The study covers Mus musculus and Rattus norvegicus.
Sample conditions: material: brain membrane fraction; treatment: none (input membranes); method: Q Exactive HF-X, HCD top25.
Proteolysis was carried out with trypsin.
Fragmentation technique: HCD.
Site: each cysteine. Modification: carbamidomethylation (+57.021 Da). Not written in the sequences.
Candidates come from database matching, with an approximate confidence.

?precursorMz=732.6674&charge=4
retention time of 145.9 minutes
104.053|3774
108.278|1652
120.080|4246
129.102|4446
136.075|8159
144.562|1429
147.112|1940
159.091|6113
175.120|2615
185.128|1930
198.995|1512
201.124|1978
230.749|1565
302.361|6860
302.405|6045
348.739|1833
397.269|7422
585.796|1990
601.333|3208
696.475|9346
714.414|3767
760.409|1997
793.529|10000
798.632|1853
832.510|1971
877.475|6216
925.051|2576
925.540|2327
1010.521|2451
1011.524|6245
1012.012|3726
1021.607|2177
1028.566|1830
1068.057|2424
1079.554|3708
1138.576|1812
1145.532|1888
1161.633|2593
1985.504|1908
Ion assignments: y1 +R 175.12, y6 696.48, y6(2+) 348.74, y7 +P 793.53, y7(2+) 397.27, y16(2+) 925.05, b7 601.33, b8 +L 714.41, b9 +Y 877.48, b11 +MA 1079.55, b19(2+) 1011.52, b20(2+) +L 1068.06, b3-H2O(2+) 120.08, internal AL 185.13, internal LS 201.12, M immonium 104.05, Y immonium 136.08, W immonium 159.09, y16(2+) iso1 925.54, b19(2+) iso1 1012.01
Suggested sequence: KGAVSSALYMAWLEALSKDLPPVLLVR (0.90)
Calculated mass: 2926.6354 Da | Backbone bonds with an ion: 8 of 26 | Organism: Mus musculus